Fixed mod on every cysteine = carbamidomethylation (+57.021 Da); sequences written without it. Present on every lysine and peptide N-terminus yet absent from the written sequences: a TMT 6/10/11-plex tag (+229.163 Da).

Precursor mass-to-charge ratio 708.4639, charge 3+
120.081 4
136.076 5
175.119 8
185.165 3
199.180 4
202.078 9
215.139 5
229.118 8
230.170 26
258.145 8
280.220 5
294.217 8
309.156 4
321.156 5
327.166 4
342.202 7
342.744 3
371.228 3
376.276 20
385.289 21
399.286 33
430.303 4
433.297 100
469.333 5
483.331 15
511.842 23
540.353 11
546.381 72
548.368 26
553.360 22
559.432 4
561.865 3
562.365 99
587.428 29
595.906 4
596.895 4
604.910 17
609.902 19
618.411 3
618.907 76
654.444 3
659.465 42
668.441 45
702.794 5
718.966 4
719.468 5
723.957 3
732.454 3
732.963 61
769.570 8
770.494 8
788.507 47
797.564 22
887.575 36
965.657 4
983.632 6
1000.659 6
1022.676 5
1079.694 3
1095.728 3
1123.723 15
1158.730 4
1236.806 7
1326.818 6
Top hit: KPIPAGTIVELIGK
Probability: 99%
Lower-ranked matches: none close
Mods: only the fixed ones | Formula: C91[13C]12H178N19[15N]3O24 | Error: +0.0 ppm | Share of listed intensity explained: 84% | Measured neutral mass: 2122.370 Da | Order not fixed by the main ion series: P4-A5
Fragment annotation:
120.081 4 n/a
136.076 5 n/a
175.119 8 n/a
185.165 3 n/a
199.180 4 n/a
202.078 9 n/a
215.139 5 internal TI
229.118 8 internal VE
230.170 26 whole tag
258.145 8 n/a
280.220 5 n/a
294.217 8 b1^2
309.156 4 n/a
321.156 5 n/a
327.166 4 internal PAGT
342.202 7 internal IVE
342.744 3 b2^2
371.228 3 internal GTIV
376.276 20 y1
385.289 21 n/a
399.286 33 b3^2
430.303 4 n/a
433.297 100 y2
469.333 5 n/a
483.331 15 b5^2
511.842 23 b6^2
540.353 11 n/a
546.381 72 y3
548.368 26 n/a
553.360 22 b7-H2O^2
559.432 4 a1
561.865 3 n/a
562.365 99 b7^2
587.428 29 b1
595.906 4 n/a
596.895 4 n/a
604.910 17 n/a
609.902 19 b8-H2O^2
618.411 3 n/a
618.907 76 b8^2
654.444 3 n/a
659.465 42 y4
668.441 45 b9^2
702.794 5 parent-NH3^3
718.966 4 n/a
719.468 5 n/a
723.957 3 b10-H2O^2
732.454 3 n/a
732.963 61 b10^2
769.570 8 a3
770.494 8 y5-H2O
788.507 47 y5
797.564 22 b3
887.575 36 y6
965.657 4 b5
983.632 6 y7-NH3
1000.659 6 y7
1022.676 5 b6
1079.694 3 n/a
1095.728 3 a7
1123.723 15 b7
1158.730 4 y9
1236.806 7 b8
1326.818 6 y11

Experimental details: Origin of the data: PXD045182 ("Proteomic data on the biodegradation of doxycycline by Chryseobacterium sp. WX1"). The biological material was derived from Chryseobacterium sp. P567. A doxycycline-degrading bacterium, Chryseobacterium sp. WX1, was studied to understand the molecular basis of doxycycline degradation. Cells were grown in triplicate in degradation medium with or without doxycycline (50 mg/L) for 24 h, and proteomes were compared by TMT-labelled quantitative proteomics, with the pooled TMT sample fractionated into 14 runs. The sample: strain: WX1; material: cells; time: 24 h; medium: doxycycline degradation medium. Cleaved with trypsin. The measurements used Orbitrap Exploris 480 as the mass spectrometer and HCD for fragmentation.